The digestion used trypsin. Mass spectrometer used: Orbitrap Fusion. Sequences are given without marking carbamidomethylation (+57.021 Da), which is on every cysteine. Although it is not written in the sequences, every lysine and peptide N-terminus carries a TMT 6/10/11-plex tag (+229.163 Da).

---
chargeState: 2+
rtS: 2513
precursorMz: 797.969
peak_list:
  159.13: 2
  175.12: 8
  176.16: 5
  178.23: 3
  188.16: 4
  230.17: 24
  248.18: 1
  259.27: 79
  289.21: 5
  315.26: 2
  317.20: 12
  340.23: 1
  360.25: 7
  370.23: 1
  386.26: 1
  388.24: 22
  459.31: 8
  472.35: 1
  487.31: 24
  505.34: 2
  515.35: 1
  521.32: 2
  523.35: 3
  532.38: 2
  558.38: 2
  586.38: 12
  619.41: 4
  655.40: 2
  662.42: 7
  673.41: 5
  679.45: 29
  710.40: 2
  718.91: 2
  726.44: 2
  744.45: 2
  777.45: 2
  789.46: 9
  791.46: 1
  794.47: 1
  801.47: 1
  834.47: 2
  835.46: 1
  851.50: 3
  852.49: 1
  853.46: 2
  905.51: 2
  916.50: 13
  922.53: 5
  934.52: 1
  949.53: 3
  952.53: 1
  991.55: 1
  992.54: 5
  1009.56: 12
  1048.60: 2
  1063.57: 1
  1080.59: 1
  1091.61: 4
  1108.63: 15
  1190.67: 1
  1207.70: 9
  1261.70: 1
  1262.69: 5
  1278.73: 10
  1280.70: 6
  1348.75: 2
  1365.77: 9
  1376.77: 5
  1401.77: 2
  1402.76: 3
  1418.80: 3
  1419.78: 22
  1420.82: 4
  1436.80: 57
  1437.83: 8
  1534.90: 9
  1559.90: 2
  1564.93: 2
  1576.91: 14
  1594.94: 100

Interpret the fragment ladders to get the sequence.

The precursor, m/z 797.969 with charge state 2+, has neutral mass 1593.923 Da.

y-ion series, C-terminus onward, starting at 19.018 (water plus a proton):
y1 175.12: +156.10 = R
y2 532.38: +357.26 = K(+229.16)
y3 679.45: +147.07 = F
y4 794.47: +115.02 = D
y5 851.50: +57.03 = G
y6 922.53: +71.03 = A
y7 1009.56: +87.03 = S
y8 1108.63: +99.07 = V
y9 1207.70: +99.07 = V
y10 1278.73: +71.03 = A
MH+ exceeds the last y ion by 316.20, corresponding to S with the terminal +229.16

b ladder, read from the N-terminal end, beginning with a proton (1.007):
b1 317.20: +316.19 = S with the terminal +229.16
b2 388.24: +71.04 = A
b3 487.31: +99.07 = V
b4 586.38: +99.07 = V
b5 673.41: +87.03 = S
b6 744.45: +71.04 = A
b7 801.47: +57.02 = G
b8 916.50: +115.03 = D
b9 1063.57: +147.07 = F
b10 1420.82: +357.25 = K(+229.16)
MH+ less water exceeds the last b ion by 156.10, corresponding to R

Matched to SAVVSAGDFKR, 1593.924 Da calc.

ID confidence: very strong, 99%
Assigned peaks: 175.12 y1; 230.17 tag ion; 289.21 a1; 317.20 b1; 360.25 a2; 370.23 b2-H2O; 388.24 b2; 459.31 a3; 487.31 b3; 515.35 y2-NH3; 532.38 y2; 558.38 a4; 586.38 b4; 655.40 b5-H2O; 662.42 y3-NH3; 673.41 b5; 679.45 y3; 726.44 b6-H2O; 744.45 b6; 777.45 y4-NH3; 789.46 p-NH3++; 794.47 y4; 801.47 b7; 834.47 y5-NH3; 851.50 y5; 905.51 y6-NH3; 916.50 b8; 922.53 y6; 991.55 y7-H2O; 992.54 y7-NH3; 1009.56 y7; 1063.57 b9; 1091.61 y8-NH3; 1108.63 y8; 1190.67 y9-NH3; 1207.70 y9; 1278.73 y10; 1420.82 b10; 1594.94 p